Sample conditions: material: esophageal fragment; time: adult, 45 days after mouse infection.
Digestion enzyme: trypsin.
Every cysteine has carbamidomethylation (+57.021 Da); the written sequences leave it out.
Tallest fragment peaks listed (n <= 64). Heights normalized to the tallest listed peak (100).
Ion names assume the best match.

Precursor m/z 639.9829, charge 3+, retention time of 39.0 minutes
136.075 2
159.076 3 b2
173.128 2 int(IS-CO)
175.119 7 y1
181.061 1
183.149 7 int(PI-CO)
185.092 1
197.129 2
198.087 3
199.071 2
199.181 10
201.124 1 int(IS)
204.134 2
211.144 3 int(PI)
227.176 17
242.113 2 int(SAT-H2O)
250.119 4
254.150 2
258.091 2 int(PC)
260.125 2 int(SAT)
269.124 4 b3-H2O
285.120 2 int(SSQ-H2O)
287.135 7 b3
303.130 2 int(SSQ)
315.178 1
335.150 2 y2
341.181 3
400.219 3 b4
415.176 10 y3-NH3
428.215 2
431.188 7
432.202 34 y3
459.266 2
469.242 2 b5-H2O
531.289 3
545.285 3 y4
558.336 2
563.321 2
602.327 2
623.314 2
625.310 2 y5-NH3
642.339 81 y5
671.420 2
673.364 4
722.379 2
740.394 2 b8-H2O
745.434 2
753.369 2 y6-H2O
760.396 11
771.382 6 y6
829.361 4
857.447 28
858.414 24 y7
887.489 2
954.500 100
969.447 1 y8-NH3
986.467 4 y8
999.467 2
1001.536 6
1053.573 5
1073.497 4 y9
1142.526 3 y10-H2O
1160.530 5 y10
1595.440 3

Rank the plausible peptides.
ASQISATVSSQSEPIPCR
ID confidence: 0.99
Probably co-isolated: ILVPPSAASAPTR, 2+, precursor 640.37. Ions: 227.176 is b2; 531.289 is y5; 602.327 is y6; 673.364 is y7; 760.396 is y8; 857.447 is y9; 954.500 is y10; 1053.573 is y11